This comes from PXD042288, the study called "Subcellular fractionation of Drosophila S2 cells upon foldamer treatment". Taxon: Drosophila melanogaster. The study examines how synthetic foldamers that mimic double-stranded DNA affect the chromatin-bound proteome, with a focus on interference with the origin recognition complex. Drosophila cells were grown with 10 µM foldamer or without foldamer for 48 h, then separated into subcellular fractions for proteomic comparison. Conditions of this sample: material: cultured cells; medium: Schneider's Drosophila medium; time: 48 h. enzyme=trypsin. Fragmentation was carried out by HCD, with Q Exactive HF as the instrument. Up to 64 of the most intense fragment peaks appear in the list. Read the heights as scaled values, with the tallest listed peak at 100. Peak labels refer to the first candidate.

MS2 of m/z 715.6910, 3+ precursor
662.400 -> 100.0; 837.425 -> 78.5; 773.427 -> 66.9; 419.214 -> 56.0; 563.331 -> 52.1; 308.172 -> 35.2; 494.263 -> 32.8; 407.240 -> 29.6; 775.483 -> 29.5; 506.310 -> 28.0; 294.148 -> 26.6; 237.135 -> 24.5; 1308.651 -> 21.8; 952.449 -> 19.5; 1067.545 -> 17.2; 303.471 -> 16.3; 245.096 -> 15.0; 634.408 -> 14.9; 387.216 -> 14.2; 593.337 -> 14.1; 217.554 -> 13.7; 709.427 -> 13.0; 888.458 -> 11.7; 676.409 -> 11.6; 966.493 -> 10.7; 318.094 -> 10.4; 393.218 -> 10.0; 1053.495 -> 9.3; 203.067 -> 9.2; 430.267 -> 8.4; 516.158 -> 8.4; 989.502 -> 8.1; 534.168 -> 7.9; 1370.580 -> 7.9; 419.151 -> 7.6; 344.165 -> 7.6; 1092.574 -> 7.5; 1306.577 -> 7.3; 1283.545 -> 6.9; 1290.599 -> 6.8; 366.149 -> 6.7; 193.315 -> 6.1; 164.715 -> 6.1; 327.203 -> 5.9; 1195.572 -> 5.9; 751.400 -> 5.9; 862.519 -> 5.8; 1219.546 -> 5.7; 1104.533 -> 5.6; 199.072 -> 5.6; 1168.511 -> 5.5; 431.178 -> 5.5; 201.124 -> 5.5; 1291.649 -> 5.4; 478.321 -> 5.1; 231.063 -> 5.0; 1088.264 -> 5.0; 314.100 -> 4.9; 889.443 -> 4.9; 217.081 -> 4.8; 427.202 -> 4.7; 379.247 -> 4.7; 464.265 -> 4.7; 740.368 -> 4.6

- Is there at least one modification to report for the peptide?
  Yes, it bears oxidation on M15 and oxidation on M19.

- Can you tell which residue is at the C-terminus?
  K, that is, lysine.

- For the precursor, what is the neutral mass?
  2144.051 Da, where the mass equals 3 times (m/z − 1.00728).

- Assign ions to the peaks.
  [(294.148, "y2 +M(+15.99)K"), (393.218, "y3 +V"), (494.263, "y4 +T"), (593.337, "y5 +V"), (740.368, "y6 +M(+15.99)"), (837.425, "y7 +P"), (419.214, "y7++"), (952.449, "y8 +D"), (1053.495, "y9 +T"), (1168.511, "y10 +D"), (1283.545, "y11 +D"), (1370.580, "y12 +S"), (237.135, "b2 +VH"), (308.172, "b3 +A"), (407.240, "b4 +V"), (506.310, "b5 +V"), (563.331, "b6 +G"), (662.400, "b7 +V"), (775.483, "b8 +L"), (862.519, "b9 +S"), (1092.574, "b11 +DD"), (1308.651, "b13 +TD"), (430.267, "y4-CH4SO"), (773.427, "y7-CH4SO"), (387.216, "y7-CH4SO++"), (989.502, "y9-CH4SO"), (1219.546, "y11-CH4SO"), (1306.577, "y12-CH4SO"), (379.247, "a4"), (634.408, "a7"), (199.072, "DT-H2O internal"), (201.124, "LS internal"), (203.067, "SD internal"), (217.081, "DT internal"), (231.063, "DD internal"), (245.096, "PM(+15.99) internal"), (318.094, "SDD internal"), (327.203, "AVVG internal"), (344.165, "PM(+15.99)V internal"), (431.178, "LSDD internal")]

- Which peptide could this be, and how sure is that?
  VHAVVGVLSDDTDPM(+15.99)VTVM(+15.99)K
Certainty: very high

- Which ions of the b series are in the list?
  b2, b3, b4, b5, b6, b7, b8, b9, b11 and b13.